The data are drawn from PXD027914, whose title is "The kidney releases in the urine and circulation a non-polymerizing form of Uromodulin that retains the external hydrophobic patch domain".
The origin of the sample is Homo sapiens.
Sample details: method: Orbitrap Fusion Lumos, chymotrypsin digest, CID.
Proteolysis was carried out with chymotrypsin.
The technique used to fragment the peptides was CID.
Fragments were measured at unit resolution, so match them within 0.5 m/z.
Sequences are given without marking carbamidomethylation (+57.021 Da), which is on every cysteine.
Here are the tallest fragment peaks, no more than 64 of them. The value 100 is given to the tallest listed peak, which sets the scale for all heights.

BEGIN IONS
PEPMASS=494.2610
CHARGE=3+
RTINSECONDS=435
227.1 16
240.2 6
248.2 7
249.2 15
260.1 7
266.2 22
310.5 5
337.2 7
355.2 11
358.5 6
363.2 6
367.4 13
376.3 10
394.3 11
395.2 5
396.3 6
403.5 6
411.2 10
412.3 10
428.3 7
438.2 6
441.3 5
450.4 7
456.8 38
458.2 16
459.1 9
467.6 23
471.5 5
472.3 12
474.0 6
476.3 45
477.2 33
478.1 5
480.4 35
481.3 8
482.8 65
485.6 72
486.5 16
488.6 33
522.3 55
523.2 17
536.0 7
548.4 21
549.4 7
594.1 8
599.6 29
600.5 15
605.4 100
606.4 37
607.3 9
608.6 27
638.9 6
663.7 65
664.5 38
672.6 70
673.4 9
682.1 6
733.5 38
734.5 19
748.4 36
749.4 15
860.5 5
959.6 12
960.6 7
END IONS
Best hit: HQQQPEKGPRYL - 0.99
Chemical formula: C65H101N21O19
Monoisotopic mass: 1479.7583 Da
Error: +2.0 ppm
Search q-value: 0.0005
Species: Homo sapiens
Observed mass: 1479.761 Da
Matched peaks:
  248.2 b2-H2O
  249.2 b2-NH3
  266.2 b2
  367.4 y6++
  376.3 b3-H2O
  394.3 b3
  467.6 b8++
  480.4 y8++
  488.6 precursor-H2O+++
  522.3 b4
  523.2 b4 13C
  548.4 y4
  549.4 y4 13C
  594.1 b10++
  605.4 y5
  606.4 y5 13C
  608.6 y10++
  672.6 y11++
  733.5 y6
  734.5 y6 13C
  748.4 b6
  749.4 b6 13C
  959.6 y8
  960.6 y8 13C